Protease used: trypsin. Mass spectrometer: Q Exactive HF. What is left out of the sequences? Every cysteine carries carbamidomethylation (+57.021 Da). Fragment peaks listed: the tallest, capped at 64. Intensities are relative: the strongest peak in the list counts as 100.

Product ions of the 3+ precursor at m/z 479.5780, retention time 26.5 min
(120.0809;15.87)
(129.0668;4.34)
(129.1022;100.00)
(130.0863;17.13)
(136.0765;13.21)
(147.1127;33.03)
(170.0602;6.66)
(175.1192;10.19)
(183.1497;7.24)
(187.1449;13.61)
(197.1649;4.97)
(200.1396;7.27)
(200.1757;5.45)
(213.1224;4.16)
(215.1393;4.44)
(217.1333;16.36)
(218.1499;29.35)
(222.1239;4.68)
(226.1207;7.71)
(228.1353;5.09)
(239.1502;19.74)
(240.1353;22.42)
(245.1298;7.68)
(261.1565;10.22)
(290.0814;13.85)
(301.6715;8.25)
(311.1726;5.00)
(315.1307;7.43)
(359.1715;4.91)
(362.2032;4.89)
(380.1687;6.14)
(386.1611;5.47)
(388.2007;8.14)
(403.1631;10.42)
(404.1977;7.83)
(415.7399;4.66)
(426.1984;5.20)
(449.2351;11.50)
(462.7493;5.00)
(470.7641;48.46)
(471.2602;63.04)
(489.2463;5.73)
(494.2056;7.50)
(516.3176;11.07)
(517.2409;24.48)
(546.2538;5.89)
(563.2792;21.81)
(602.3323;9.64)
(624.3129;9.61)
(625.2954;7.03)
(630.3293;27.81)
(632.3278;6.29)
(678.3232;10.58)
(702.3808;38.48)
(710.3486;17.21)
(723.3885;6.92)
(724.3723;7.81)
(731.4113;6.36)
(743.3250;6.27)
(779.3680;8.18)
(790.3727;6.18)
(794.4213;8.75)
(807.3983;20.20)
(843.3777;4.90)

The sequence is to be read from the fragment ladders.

The neutral mass is 1435.712 Da for the 3+ precursor at m/z 479.5780.

y-ion ladder, read starting at the C-terminus, from H2O plus a proton (19.018):
y1 147.1127: +128.0949 = K
y2 261.1565: +114.0438 = N
y3 362.2032: +101.0467 = T
y4 449.2351: +87.0319 = S
y5 563.2792: +114.0441 = N
y6 710.3486: +147.0694 = F
y7 807.3983: +97.0497 = P
From the last y ion up to MH+: 629.32 = a gap (residues unknown)

Take a proton (1.007) as the start and read the b series from the N-terminus:
b? 388.2007: +387.1934 = a gap (residues unknown)
b? 517.2409: +129.0402 = E
b? 630.3293: +113.0884 = L/I

Partial sequence: {387.1934}ELPFNSTNK. L is written for L/I.

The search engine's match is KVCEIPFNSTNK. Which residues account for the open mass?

Gap 387.1934 -> KVC(cam) (387.194)
Total: 1435.713 Da calculated, 1435.712 Da from the precursor.

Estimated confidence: 99%
Fragment matches:
| m/z | ion |
|---|---|
| 120.0809 | imm(F) |
| 129.1022 | y1-H2O |
| 130.0863 | y1-NH3 |
| 147.1127 | y1 |
| 200.1757 | a2 |
| 261.1565 | y2 |
| 359.1715 | internal PFN |
| 362.2032 | y3 |
| 388.2007 | b3 |
| 403.1631 | internal CEI |
| 404.1977 | y7++ |
| 449.2351 | y4 |
| 489.2463 | a4 |
| 517.2409 | b4 |
| 546.2538 | y5-NH3 |
| 563.2792 | y5 |
| 602.3323 | a5 |
| 630.3293 | b5 |
| 710.3486 | y6 |
| 790.3727 | y7-NH3 |
| 807.3983 | y7 |